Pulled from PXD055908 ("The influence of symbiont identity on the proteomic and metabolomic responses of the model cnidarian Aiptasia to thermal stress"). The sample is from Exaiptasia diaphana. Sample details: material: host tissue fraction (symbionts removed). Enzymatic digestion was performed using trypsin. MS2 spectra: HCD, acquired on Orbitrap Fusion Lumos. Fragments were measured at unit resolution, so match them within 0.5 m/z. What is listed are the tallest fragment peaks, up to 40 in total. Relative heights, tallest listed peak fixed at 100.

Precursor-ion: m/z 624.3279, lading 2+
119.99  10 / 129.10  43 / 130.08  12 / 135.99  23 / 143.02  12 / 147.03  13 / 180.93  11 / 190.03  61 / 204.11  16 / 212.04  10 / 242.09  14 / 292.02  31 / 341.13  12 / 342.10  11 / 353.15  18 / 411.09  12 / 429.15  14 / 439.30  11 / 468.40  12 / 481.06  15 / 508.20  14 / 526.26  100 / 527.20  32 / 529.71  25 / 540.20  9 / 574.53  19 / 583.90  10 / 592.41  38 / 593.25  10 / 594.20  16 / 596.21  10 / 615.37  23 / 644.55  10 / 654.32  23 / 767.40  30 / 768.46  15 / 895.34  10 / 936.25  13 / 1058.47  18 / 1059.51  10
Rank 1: [+42.0106]-M[+15.9949]YQLKPPQGK
Conf.: 0.99
Competing matches: none found
Mods: acetylation on the N-terminus and oxidation on M1
Error: +2.6 ppm
Matched intensity: 67%
Cleavages seen: 8 of 9
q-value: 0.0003
Species: Exaiptasia diaphana
Residues whose order the peaks leave open: P7-Q8
Annotation:
m/z 147.03: y1
m/z 204.11: y2
m/z 429.15: y4
m/z 526.26: y5
m/z 654.32: y6
m/z 767.40: y7
m/z 895.34: y8
m/z 1058.47: y9
m/z 529.71: y9 2+
m/z 190.03: b1
m/z 353.15: b2
m/z 481.06: b3
m/z 594.20: b4
m/z 129.10: y1-H2O
m/z 411.09: y4-H2O
m/z 508.20: y5-H2O
m/z 615.37: prec-H2O 2+
m/z 135.99: immonium Y
m/z 527.20: y5 M+1
m/z 768.46: y7 M+1
m/z 1059.51: y9 M+1